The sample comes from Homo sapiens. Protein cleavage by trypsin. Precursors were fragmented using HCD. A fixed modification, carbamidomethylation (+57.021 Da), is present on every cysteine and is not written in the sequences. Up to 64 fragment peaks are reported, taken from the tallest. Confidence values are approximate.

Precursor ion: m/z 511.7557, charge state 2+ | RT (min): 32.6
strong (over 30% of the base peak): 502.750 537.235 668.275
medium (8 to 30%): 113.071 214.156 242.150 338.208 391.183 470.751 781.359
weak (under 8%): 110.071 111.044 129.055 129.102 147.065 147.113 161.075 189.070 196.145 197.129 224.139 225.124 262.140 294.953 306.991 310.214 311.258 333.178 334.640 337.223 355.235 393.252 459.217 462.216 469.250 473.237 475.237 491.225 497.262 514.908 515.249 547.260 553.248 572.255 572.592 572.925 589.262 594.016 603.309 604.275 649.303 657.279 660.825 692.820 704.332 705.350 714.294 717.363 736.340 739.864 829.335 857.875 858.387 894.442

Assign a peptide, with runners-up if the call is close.
QLLMGM[Oxidation]ADK (confident)

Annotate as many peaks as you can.
129.102 = y1-H2O; 147.113 = y1; 161.075 = MG-CO internal; 189.070 = MG internal; 214.156 = a2; 224.139 = b2-H2O; 225.124 = b2-NH3; 242.150 = b2; 262.140 = y2; 333.178 = y3; 334.640 = y6^2; 337.223 = b3-H2O; 338.208 = b3-NH3; 355.235 = b3; 391.183 = y7^2; 469.250 = b4-NH3; 473.237 = y5-CH4SO; 502.750 = precursor-H2O^2; 537.235 = y5; 604.275 = y6-CH4SO; 668.275 = y6; 717.363 = y7-CH4SO; 781.359 = y7; 858.387 = b8-H2O; 894.442 = y8